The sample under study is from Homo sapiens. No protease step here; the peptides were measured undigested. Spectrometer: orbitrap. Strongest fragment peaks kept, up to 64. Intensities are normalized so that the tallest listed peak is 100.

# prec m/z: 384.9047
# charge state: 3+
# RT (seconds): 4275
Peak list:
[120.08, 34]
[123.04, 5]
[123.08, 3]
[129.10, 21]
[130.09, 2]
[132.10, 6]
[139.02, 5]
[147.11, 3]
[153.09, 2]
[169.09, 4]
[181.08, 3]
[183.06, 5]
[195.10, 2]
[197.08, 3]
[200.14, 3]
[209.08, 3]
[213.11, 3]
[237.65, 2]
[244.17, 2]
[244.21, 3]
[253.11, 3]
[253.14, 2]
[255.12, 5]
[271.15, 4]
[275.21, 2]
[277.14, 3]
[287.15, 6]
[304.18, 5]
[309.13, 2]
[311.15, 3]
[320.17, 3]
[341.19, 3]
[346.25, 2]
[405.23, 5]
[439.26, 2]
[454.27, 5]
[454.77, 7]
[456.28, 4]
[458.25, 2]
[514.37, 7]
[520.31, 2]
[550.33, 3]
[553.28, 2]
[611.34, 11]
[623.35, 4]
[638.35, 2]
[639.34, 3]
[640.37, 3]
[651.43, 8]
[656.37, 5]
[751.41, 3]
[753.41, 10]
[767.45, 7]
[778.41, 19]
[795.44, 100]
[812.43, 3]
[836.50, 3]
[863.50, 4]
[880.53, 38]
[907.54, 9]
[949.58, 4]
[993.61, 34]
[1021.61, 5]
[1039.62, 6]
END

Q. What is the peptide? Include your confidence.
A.
1. FRTPHRIIL (0.99)

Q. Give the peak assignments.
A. {"imm(F)": 120.08, "y1": 132.10, "b2-NH3": 287.15, "b2": 304.18, "b5++": 320.17, "b3": 405.23, "b7++": 454.77, "y4": 514.37, "a5": 611.34, "b5": 639.34, "y5": 651.43, "a6": 767.45, "b6-NH3": 778.41, "b6": 795.44, "a8": 993.61, "b8": 1021.61}

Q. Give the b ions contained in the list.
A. b2, b3, b5, b6, b7 and b8.

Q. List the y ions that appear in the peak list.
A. y1, y4 and y5.

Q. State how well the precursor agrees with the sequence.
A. Compared with the calculated m/z (384.9049), the error amounts to -0.4 ppm.